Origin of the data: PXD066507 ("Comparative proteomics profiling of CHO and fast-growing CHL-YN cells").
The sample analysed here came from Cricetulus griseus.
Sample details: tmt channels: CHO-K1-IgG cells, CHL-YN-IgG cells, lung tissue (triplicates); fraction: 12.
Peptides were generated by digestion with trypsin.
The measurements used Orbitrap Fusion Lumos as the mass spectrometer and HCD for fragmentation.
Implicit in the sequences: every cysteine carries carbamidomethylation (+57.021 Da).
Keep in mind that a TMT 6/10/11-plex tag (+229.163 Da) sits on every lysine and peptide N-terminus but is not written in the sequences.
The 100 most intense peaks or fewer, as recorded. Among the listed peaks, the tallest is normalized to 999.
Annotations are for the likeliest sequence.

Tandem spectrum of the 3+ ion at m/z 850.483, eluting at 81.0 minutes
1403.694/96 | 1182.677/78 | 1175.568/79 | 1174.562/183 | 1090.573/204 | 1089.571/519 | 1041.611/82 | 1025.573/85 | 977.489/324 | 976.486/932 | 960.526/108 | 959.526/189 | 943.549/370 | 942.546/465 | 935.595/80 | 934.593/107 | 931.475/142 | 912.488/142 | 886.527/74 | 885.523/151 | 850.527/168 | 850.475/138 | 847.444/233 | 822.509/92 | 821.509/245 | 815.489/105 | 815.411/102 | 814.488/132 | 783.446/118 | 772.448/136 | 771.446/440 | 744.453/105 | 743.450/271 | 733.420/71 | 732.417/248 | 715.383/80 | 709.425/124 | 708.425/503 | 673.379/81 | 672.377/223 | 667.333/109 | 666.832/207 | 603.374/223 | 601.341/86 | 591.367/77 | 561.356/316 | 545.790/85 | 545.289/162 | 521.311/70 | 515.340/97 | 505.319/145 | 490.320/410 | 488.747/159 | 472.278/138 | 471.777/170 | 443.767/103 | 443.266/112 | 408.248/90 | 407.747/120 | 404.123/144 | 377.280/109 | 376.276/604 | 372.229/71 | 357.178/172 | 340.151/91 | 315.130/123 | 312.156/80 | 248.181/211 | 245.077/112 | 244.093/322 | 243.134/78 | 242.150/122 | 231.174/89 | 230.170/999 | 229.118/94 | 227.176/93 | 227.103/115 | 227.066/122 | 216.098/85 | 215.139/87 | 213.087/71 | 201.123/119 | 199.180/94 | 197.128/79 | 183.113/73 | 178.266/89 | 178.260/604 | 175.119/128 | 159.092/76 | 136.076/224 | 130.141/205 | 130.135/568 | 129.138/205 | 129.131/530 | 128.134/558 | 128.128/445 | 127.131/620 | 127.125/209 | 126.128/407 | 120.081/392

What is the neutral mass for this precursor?
In daltons, 2548.427, from (m/z − 1.00728) × 3.

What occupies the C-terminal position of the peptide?
Lysine, symbol K.

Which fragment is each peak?
y1 (376.276), y2 (490.320), y3 (561.356), y4 (708.425), y5 (821.509), y6 (934.593), b3 (603.374), b4 (732.417), b5 (847.444), b6 (976.486), b7 (1089.571), b10 (1403.694), b5-64 (783.446), b6-64 (912.488), b7-64 (1025.573), internal QDA (315.130), internal LQD (357.178), immonium F (120.081), whole tag (230.170), reporter ion (126.128), reporter ion (127.125), reporter ion (127.131), reporter ion (128.128), reporter ion (128.134), reporter ion (129.131), reporter ion (129.138), reporter ion (130.135), reporter ion (130.141), whole tag isotope (231.174), y1 isotope (377.280), y4 isotope (709.425), b4 isotope (733.420), y5 isotope (822.509), y6 isotope (935.595), b6 isotope (977.489), b7 isotope (1090.573)

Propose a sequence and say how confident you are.
#1 M[Oxidation]LLEDELQDAVLLLFANK, probability 0.99

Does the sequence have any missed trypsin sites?
The peptide contains none.

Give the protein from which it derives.
ADP-ribosylation factor (Arf4, G3GUS2), residues 110 to 127.